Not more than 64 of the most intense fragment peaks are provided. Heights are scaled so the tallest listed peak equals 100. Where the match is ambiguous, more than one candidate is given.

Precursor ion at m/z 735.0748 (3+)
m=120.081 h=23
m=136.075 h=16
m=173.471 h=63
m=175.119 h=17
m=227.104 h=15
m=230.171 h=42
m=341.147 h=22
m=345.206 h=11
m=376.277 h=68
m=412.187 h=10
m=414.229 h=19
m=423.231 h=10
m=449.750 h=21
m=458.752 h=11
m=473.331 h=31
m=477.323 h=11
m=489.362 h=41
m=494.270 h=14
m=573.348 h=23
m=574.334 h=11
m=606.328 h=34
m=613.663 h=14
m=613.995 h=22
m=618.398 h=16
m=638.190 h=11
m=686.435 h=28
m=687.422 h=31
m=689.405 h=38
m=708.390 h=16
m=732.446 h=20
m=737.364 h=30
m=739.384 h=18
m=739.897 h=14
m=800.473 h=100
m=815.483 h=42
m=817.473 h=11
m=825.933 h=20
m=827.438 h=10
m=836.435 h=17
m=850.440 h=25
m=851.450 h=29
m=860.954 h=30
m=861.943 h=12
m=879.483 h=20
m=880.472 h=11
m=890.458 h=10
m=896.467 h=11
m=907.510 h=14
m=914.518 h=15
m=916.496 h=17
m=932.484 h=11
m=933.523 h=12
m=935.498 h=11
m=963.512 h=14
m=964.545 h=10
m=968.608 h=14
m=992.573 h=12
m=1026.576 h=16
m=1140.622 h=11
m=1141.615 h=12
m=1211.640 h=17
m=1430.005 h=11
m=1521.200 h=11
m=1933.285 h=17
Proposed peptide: [TMT6plex]-TLEINPENAIM[Oxidation]NELK[TMT6plex]
Conf.: almost certain
Modified residues: a TMT 6/10/11-plex tag on the N-terminus, oxidation on M11 and a TMT 6/10/11-plex tag on K15
Chemical formula: C90[13C]8H165N21[15N]2O31S
Monoisotopic mass: 2202.1972 Da
Precursor mass error: +2.5 ppm
Bond coverage: 12 of 14
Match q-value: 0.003
From protein: Histidine kinase/HSP90-like ATPase domain-containing protein (CHLRE_09g386750v5, A8J1U1)
Taxon: Chlamydomonas reinhardtii
Interpreted peaks: 230.171 (intact tag), 341.147 (internal NPE), 376.277 (y1), 412.187 (internal PENA), 489.362 (y2), 573.348 (b3), 618.398 (y3), 686.435 (b4), 732.446 (y4), 800.473 (b5), 815.483 (y5-CH4SO), 879.483 (y5), 880.472 (y13 2+), 992.573 (y6), 1026.576 (b7), 1140.622 (b8), 1141.615 (b8 isotope), 1211.640 (b9)

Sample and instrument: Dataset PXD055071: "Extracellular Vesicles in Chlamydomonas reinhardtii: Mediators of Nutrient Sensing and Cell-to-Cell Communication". The analysed material came from Chlamydomonas reinhardtii. Conditions of this sample: material: extracellular vesicles from culture medium. Digested with trypsin. The fragmentation method was HCD, and the measurements were made on Orbitrap Fusion.